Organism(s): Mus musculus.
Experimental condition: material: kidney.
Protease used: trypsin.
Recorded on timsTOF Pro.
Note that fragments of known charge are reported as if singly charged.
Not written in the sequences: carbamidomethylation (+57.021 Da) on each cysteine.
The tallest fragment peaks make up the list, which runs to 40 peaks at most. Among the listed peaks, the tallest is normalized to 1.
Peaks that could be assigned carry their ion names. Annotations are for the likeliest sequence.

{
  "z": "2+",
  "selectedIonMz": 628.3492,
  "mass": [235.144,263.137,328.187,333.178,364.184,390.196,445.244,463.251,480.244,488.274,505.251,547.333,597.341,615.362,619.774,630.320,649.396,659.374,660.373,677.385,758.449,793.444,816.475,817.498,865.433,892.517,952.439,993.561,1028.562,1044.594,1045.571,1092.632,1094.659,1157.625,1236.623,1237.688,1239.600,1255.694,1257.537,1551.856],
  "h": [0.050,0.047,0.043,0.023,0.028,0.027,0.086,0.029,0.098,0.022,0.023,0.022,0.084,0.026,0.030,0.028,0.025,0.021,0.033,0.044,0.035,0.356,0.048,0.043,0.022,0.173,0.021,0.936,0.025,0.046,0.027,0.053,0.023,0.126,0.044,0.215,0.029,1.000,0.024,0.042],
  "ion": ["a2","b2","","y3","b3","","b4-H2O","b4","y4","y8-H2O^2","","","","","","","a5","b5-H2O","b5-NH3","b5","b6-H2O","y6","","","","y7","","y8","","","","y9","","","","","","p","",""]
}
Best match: YVTVK(hib)VFADK (0.90)
Calculated mass: 1254.6860 Da | Error: -1.7 ppm | Matched intensity: 75% | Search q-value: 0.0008 | Neutral mass: 1254.684 Da | Specificity: one end was not made by the enzyme | Stretches of unproven order: A8-K10